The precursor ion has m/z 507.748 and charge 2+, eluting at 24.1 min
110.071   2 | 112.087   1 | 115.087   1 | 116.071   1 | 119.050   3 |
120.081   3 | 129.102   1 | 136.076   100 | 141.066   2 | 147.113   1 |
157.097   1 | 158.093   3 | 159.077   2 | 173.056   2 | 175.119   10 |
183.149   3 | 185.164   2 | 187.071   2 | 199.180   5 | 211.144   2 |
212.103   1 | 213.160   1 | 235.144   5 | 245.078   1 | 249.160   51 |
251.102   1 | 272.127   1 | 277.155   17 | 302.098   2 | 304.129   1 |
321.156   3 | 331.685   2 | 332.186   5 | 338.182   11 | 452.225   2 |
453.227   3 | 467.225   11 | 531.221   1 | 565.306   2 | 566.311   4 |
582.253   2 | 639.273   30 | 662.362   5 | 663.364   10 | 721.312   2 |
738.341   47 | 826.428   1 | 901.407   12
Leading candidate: LYVGDEYR, almost certain
Modified residues: none; Molecular formula: C46H67N11O15; Matched intensity: 80%; Cleavages seen: 7 of 7
Identified fragments:
  112.087 immonium R-NH3
  129.102 int. VG-CO
  136.076 immonium Y
  157.097 int. VG
  158.093 y1-NH3
  173.056 int. GD
  175.119 y1
  245.078 int. DE
  249.160 a2
  277.155 b2
  302.098 int. GDE
  321.156 y2-NH3
  338.182 y2
  467.225 y3
  582.253 y4
  639.273 y5
  721.312 y6-NH3
  738.341 y6
  901.407 y7

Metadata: The protease here was trypsin. Spectra were recorded on Q Exactive HF using HCD fragmentation.